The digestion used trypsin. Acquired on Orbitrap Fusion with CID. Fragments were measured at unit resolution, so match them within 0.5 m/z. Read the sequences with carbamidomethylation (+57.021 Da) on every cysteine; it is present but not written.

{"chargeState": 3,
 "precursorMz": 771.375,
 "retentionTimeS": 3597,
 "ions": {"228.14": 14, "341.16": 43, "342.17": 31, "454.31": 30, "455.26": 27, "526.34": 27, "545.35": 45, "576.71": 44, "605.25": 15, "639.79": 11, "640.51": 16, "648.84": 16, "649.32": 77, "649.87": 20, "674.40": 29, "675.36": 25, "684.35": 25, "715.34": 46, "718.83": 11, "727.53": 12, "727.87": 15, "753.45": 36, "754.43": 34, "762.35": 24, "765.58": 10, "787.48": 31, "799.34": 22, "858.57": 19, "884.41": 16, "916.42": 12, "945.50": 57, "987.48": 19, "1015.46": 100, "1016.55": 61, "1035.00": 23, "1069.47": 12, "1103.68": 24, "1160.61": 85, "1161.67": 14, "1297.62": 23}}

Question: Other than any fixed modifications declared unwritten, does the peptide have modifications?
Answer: No, none to report.

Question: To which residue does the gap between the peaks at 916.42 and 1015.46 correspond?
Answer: Gap of 99.04 observed, consistent with residue mass 99.07 for valine (V).

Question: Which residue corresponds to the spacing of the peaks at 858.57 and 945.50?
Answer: A residue mass of 87.03, that of serine (S), matches the observed gap of 86.93.

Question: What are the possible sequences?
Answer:
1. SRPTTGDNSVHGSASALEGLAER - near certain, 99%

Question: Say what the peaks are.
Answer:
b(3): 341.16
b(5)-NH3: 526.34
y(5): 545.35
b(11)++: 576.71
b(12)++: 605.25
b(13)-H2O++: 639.79
y(13)-H2O++ or b(13)-NH3++: 640.51
b(13)++: 648.84
y(6): 674.40
b(14)++: 684.35
b(7): 715.34
b(15)-H2O++: 718.83
b(15)++: 727.87
parent-H2O+++: 765.58
y(7): 787.48
y(16)++: 799.34
y(8): 858.57
b(18)++: 884.41
b(9): 916.42
y(9): 945.50
a(10): 987.48
b(10): 1015.46
y(10): 1016.55
y(21)++: 1035.00
b(22)++: 1069.47
y(11): 1103.68
y(12): 1160.61
y(12) isotope: 1161.67
y(13): 1297.62

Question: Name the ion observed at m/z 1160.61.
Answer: m/z 1160.61 is labelled y(12), which refers to the last 12 residues (GSASALEGLAER), charge 1+.